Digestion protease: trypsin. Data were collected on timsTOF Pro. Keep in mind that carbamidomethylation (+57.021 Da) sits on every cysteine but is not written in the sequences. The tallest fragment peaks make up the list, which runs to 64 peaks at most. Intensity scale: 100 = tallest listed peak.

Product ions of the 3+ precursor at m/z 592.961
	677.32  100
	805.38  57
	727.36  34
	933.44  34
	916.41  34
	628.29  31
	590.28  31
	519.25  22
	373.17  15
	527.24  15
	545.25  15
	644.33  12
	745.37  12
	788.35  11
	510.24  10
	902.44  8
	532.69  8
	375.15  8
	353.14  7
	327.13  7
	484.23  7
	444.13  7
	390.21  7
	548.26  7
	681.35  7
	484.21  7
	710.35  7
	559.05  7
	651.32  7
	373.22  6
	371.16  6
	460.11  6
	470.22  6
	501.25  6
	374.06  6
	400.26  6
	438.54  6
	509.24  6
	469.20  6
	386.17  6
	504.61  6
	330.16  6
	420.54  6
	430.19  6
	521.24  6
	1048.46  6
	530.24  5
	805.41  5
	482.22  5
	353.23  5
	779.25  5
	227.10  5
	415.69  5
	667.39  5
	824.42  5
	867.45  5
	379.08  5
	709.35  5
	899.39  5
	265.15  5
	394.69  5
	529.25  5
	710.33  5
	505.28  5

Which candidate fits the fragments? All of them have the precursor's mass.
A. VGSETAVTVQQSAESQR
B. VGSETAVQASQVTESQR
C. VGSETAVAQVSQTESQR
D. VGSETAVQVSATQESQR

A, that is, VGSETAVTVQQSAESQR.

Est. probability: 99%
Fragment matches:
  330.16 y6-H2O 2+
  373.17 b4
  375.15 int. GSET
  390.21 y3
  394.69 y7-NH3 2+
  501.25 y4-H2O
  519.25 y4
  527.24 b6-H2O
  545.25 b6
  590.28 y5
  644.33 b7
  677.32 y6
  727.36 b8-H2O
  745.37 b8
  788.35 y7-NH3
  805.38 y7
  916.41 y8-NH3
  933.44 y8